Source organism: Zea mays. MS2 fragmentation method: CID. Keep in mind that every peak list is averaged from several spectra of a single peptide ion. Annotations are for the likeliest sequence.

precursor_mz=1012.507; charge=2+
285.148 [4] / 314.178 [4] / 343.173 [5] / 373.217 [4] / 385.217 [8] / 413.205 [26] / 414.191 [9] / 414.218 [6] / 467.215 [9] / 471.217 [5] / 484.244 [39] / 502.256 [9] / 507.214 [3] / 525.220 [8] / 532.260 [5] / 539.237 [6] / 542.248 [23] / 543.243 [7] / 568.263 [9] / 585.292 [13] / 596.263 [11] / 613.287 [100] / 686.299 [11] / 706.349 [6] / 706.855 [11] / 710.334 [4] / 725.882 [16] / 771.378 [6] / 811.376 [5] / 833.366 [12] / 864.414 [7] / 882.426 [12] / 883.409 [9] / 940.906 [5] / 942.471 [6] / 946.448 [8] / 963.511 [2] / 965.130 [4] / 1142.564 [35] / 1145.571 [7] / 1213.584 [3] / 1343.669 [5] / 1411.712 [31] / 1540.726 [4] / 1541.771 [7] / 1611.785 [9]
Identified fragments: 539.237 -> y4, 686.299 -> y5, 833.366 -> y6, 946.448 -> y7, 1142.564 -> y9, 1213.584 -> y10, 1411.712 -> y12, 706.349 -> y12++, 1540.726 -> y13, 1611.785 -> y14, 413.205 -> b5, 484.244 -> b6, 613.287 -> b7, 710.334 -> b8, 811.376 -> b9, 882.426 -> b10, 467.215 -> b6-NH3, 596.263 -> b7-NH3, 864.414 -> b10-H2O, 385.217 -> a5, 585.292 -> a7, 706.855 -> y12++ isotope
Proposed sequence: AAQAAAEPTAPVLFFFGC(+57.02)R, 99%
Elemental formula: C93H138N24O25S
Monoisotopic mass: 2022.9986 Da
Matched intensity: 69%
Bond coverage: 10 of 18